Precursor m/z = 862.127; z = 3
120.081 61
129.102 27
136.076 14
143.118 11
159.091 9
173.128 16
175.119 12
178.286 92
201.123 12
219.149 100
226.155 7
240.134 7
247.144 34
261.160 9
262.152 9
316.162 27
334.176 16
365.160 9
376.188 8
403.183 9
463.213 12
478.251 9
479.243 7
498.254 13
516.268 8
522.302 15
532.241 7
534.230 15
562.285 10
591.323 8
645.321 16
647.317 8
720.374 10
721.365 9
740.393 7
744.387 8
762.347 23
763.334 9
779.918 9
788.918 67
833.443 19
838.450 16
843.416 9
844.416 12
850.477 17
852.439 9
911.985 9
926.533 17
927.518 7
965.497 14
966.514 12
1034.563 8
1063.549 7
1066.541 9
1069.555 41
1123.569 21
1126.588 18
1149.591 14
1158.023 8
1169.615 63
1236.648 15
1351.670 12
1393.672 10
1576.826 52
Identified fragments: immonium F (120.081), internal SI-CO (173.128), y1 (175.119), internal SI (201.123), a2 (219.149), internal PK (226.155), b2 (247.144), internal LF (261.160), y2 (262.152), b3-H2O (316.162), b3 (334.176), internal DLF (376.188), internal SISD (403.183), y4 (522.302), y10++ (562.285), y13++ (740.393), b7-H2O (744.387), y14-H2O++ (779.918), y14++ (788.918), y7-NH3 (833.443), y15++ (838.450), y7 (850.477), y16++ (911.985), y8 (965.497), y9 (1066.541), y19++ (1069.555), y10 (1123.569), y21++ (1169.615), y11 (1236.648), y12 (1351.670), y14 (1576.826)
Hits:
* FVSISDLFVPKDLGTDSQIFISR: 0.99
Modified residues: none; Chemical formula: C119H186N28O36; Monoisotopic mass: 2583.3585 Da; Protein's organism: Mus musculus; Neutral mass: 2583.359 Da

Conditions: Organism: Mus musculus. Sample conditions: material: chromatoid body from testis; genotype: Smg6 germ-cell conditional knockout (Ngn3-Cre); extract: DDX4 immunoprecipitation (chromatoid body isolation). The proteins underwent trypsin digestion. How were the spectra acquired? On LTQ Orbitrap Elite, using HCD.